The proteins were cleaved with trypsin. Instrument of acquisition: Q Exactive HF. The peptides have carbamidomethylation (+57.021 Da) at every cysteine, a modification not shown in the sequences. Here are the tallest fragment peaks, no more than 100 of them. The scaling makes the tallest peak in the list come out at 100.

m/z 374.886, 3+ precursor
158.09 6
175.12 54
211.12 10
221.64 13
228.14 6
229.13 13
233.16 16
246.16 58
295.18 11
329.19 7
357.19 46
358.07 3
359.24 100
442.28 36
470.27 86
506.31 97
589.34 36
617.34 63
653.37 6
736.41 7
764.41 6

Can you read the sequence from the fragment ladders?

A precursor at m/z 374.886 with charge 3+ means a neutral mass of 1121.636 Da.

For the y series, read from the C-terminus and start from water plus a proton (19.018):
y1 175.12: +156.10 = R
y2 246.16: +71.04 = A
y3 359.24: +113.08 = L/I
y4 506.31: +147.07 = F
y5 653.37: +147.06 = F
From the final y ion to the full peptide (MH+): 469.27 = an unread stretch

In the b series, reading runs from the N-terminus and begins at a proton (1.007):
b2 228.14: +227.13 = a gap (could be A + R, or L/I + N, or Q + V, in either order)
b3 357.19: +129.05 = E
b4 470.27: +113.08 = L/I
b5 617.34: +147.07 = F
b6 764.41: +147.07 = F
Difference between MH+ less water and the last b ion: 340.22 = an unread stretch

What the steps support is [227.13]ELFFLAR; they leave the rest open. L stands for leucine or isoleucine, which have the same mass.

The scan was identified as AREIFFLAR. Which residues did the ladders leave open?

AR accounts for the 227.13 gap (calc. 227.138).
The whole peptide comes to 1121.635 Da, against 1121.636 measured.

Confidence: 0.99
Annotation: 158.09 y1-NH3, 175.12 y1, 211.12 b2-NH3, 228.14 b2, 229.13 y2-NH3, 246.16 y2, 329.19 a3, 357.19 b3, 359.24 y3, 442.28 a4, 470.27 b4, 506.31 y4, 589.34 a5, 617.34 b5, 653.37 y5, 736.41 a6, 764.41 b6